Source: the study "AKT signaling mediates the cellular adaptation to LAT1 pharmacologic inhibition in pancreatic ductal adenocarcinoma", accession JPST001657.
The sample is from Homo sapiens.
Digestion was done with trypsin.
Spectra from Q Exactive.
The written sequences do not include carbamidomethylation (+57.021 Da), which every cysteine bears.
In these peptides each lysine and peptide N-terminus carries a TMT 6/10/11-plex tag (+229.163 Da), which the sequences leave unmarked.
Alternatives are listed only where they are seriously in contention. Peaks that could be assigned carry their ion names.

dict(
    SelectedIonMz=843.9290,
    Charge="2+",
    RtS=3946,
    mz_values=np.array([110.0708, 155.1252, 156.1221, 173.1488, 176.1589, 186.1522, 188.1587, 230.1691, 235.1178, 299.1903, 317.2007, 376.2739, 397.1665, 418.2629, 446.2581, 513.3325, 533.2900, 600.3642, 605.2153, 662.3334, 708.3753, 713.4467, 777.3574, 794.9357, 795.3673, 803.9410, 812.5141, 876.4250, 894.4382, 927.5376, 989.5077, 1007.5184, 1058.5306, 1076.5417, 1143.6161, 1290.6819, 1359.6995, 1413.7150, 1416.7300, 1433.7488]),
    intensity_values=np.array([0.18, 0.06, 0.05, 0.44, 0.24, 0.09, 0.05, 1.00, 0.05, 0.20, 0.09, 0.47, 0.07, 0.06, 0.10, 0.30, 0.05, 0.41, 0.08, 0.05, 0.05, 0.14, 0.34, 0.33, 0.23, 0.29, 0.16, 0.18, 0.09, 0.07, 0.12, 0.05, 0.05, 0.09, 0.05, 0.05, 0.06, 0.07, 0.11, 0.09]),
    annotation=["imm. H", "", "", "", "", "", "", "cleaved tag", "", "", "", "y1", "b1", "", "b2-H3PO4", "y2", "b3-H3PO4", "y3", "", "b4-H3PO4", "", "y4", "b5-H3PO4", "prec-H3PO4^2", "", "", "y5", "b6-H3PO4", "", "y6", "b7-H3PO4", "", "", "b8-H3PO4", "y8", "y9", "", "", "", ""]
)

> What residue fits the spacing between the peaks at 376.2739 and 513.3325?
The distance between the peaks is 137.0586, which fits the residue mass of histidine (H), 137.0589.

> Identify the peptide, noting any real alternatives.
S[+79.9663]FSEDVISHK 0.99

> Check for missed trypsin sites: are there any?
Zero missed sites.

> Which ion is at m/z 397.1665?
You are looking at b1 at m/z 397.1665, which corresponds to the first residue (S), charge 1+.

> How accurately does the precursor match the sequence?
The deviation from the calculated m/z of 843.9289 is +0.2 ppm.

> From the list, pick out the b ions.
b1.